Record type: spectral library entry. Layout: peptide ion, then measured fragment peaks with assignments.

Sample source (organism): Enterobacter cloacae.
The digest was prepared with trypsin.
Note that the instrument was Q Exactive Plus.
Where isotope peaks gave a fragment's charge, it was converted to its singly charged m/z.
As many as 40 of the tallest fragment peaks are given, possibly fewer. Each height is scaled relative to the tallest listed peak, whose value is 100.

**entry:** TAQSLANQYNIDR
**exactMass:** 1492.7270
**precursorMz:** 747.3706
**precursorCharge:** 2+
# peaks
[110.072,9]
[136.076,7] (imm(Y))
[145.098,9] (a2)
[173.093,11] (b2)
[175.119,21] (y1)
[198.088,8]
[216.099,7]
[235.076,9]
[260.070,9]
[289.163,10]
[301.152,6] (b3)
[455.263,13]
[472.284,7]
[478.162,15]
[515.261,10]
[587.320,7]
[639.398,8]
[652.828,8]
[658.353,23]
[680.340,13] (y5)
[739.357,7]
[757.380,7]
[808.392,7] (y6)
[850.473,8]
[868.489,100]
[922.442,23] (y7)
[923.431,8]
[927.491,25]
[983.518,13]
[993.476,62] (y8)
[1064.540,7]
[1064.551,13]
[1094.538,8]
[1106.563,12] (y9)
[1107.547,9]
[1111.567,8]
[1193.591,39] (y10)
[1345.635,8]
[1475.715,19]
[1493.739,79] (precursor)
Conf.: 99%

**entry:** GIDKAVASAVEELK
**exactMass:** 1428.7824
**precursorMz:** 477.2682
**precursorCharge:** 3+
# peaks
[110.072,19]
[120.081,31]
[129.103,47] (y1-H2O)
[130.087,18] (y1-NH3)
[131.082,18] (internal AS-CO)
[136.076,36]
[143.118,100] (a2)
[147.113,33] (y1)
[159.077,15] (internal AS)
[171.113,32] (b2)
[173.129,36]
[175.119,19]
[201.124,40] (internal ID-CO)
[207.113,13]
[229.118,15] (internal ID)
[244.129,17] (internal DK)
[259.093,13] (internal EE)
[260.198,40] (y2)
[292.129,15]
[358.162,21] (internal VEE)
[371.229,15] (y3-H2O)
[389.241,16] (y3)
[414.242,26]
[485.272,37] (b5)
[500.273,30] (y4-H2O)
[514.255,26]
[518.283,81] (y4)
[556.346,19] (a6)
[584.341,41] (b6)
[617.352,94] (y5)
[642.314,19]
[655.378,26] (b7)
[688.388,31] (y6)
[713.352,70]
[724.401,14] (b8-H2O)
[775.422,45] (y7)
[846.455,22] (y8)
[883.458,70]
[1046.523,38]
[1117.557,22]
Conf.: 99%